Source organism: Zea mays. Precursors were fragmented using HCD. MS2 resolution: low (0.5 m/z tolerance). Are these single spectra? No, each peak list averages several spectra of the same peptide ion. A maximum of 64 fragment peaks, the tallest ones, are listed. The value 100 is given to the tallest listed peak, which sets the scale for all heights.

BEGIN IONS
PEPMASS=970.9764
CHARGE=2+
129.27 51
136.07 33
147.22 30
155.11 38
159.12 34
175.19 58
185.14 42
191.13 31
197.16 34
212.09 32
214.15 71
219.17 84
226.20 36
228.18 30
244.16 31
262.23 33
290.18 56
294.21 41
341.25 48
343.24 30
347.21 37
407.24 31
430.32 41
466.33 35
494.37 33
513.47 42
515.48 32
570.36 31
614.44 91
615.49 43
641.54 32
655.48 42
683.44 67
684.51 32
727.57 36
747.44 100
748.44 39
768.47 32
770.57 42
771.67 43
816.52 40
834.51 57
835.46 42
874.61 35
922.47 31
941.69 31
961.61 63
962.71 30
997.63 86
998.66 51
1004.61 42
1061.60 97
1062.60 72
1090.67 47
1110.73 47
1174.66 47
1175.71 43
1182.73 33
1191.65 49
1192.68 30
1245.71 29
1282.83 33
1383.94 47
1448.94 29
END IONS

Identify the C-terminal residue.
Residue: lysine (K).

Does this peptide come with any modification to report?
Yes (oxidation on M1 and oxidation on M18).

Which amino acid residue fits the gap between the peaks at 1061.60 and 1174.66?
The observed gap, 113.06, agrees with the residue mass of leucine or isoleucine (L/I), 113.08.

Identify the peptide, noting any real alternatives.
M[Oxidation]AAGFTTALGGLSPNEIM[Oxidation]K (prob. 99%)

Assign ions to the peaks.
147.22 y1, 294.21 y2, 407.24 y3, 747.44 y6, 834.51 y7, 1004.61 y9, 1061.60 y10, 1174.66 y11, 1245.71 y12, 219.17 b2, 290.18 b3, 347.21 b4, 494.37 b5, 191.13 a2, 262.23 a3, 748.44 y6 iso1, 1062.60 y10 iso1, 1175.71 y11 iso1